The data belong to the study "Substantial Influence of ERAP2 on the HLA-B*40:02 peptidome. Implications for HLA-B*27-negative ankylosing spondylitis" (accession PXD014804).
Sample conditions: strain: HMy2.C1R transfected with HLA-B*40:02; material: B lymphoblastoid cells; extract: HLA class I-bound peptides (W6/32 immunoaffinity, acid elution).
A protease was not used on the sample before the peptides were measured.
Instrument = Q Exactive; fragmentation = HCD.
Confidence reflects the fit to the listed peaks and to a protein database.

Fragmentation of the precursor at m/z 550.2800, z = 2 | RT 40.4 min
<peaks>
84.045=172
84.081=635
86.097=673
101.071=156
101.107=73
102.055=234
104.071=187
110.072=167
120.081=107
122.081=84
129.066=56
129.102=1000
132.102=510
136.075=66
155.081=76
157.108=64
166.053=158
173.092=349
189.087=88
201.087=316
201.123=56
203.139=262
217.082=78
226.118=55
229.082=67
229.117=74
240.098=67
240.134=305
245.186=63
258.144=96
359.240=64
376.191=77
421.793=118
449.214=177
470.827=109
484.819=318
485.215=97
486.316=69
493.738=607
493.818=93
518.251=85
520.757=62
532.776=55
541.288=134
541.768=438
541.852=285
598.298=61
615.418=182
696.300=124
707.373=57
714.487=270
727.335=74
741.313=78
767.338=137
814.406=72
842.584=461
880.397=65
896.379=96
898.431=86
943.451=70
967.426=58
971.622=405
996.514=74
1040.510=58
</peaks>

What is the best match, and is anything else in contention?
1. REYYERAL | almost certain, 99%

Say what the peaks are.
* 84.045 = immonium E-H2O
* 86.097 = immonium L/I
* 102.055 = immonium E
* 132.102 = y1
* 136.075 = immonium Y
* 203.139 = y2
* 359.240 = y3
* 449.214 = b3
* 541.768 = precursor-NH3^2
* 741.313 = b5
* 814.406 = y6
* 880.397 = b6-NH3
* 943.451 = y7

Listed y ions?
y1, y2, y3, y6 and y7.

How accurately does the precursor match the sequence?
The theoretical m/z is 550.2802, which gives an error of -0.3 ppm.

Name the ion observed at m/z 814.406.
The peak at m/z 814.406 is assigned to y6, which represents the last 6 residues (YYERAL), charge 1+.